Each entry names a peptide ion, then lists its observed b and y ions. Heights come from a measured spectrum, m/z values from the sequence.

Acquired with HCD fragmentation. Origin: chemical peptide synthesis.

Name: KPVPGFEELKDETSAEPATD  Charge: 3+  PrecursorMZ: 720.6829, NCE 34
1. [134.045 14] = y1
2. [226.155 19] = b2
3. [235.092 100] = y2
4. [306.130 6] = y3
5. [325.223 96] = b3
6. [403.182 75] = y4
7. [442.729 2] = b8++
8. [532.225 2] = y5
9. [620.832 7] = b11++
10. [626.366 8] = b6
11. [685.354 8] = b12++
12. [735.877 6] = b13++
13. [755.409 12] = b7
14. [779.393 6] = b14++
15. [814.912 15] = b15++
16. [879.433 32] = b16++
17. [884.451 13] = b8
18. [927.960 4] = b17++
19. [963.478 7] = b18++
20. [997.535 22] = b9
21. [1125.630 5] = b10

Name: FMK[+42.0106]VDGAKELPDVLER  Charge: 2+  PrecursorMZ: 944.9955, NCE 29
1. [175.119 20] = y1
2. [279.116 3] = b2
3. [304.162 3] = y2
4. [417.246 14] = y3
5. [449.222 100] = b3
6. [516.314 47] = y4
7. [548.290 17] = b4
8. [613.841 12] = y11++
9. [631.341 3] = y5
10. [663.317 13] = b5
11. [671.354 17] = y12++
12. [720.888 20] = y13++
13. [728.394 60] = y6
14. [791.376 8] = b7
15. [805.941 64] = y14++
16. [841.478 39] = y7
17. [871.461 23] = y15++
18. [970.520 53] = y8
19. [1048.513 21] = b9
20. [1098.615 47] = y9
21. [1161.597 25] = b10
22. [1169.652 15] = y10
23. [1226.674 63] = y11
24. [1341.701 71] = y12
25. [1373.677 12] = b12
26. [1440.769 38] = y13
27. [1610.875 4] = y14

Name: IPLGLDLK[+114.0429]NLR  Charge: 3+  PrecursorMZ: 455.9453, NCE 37
1. [175.119 39] = y1
2. [211.144 37] = b2
3. [288.203 23] = y2
4. [379.238 5] = y5++
5. [381.250 17] = b4
6. [402.246 100] = y3
7. [493.293 8] = y7++
8. [609.361 14] = b6
9. [644.384 40] = y4
10. [757.468 35] = y5
11. [872.495 43] = y6
12. [985.579 25] = y7
13. [1042.600 64] = y8
14. [1155.684 22] = y9

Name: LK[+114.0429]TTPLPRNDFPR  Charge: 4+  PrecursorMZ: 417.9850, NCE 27
1. [175.119 4] = y1
2. [272.172 4] = y2
3. [279.666 1] = b4++
4. [301.159 1] = y7+++
5. [328.192 2] = b5++
6. [356.229 3] = b2
7. [371.205 5] = y9+++
8. [419.240 15] = y3
9. [451.236 100] = y7++
10. [457.277 4] = b3
11. [507.778 8] = y8++
12. [519.283 8] = y12+++
13. [556.304 72] = y9++
14. [558.325 17] = b4
15. [606.828 2] = y10++
16. [648.310 2] = y5
17. [655.377 3] = b5
18. [657.352 4] = y11++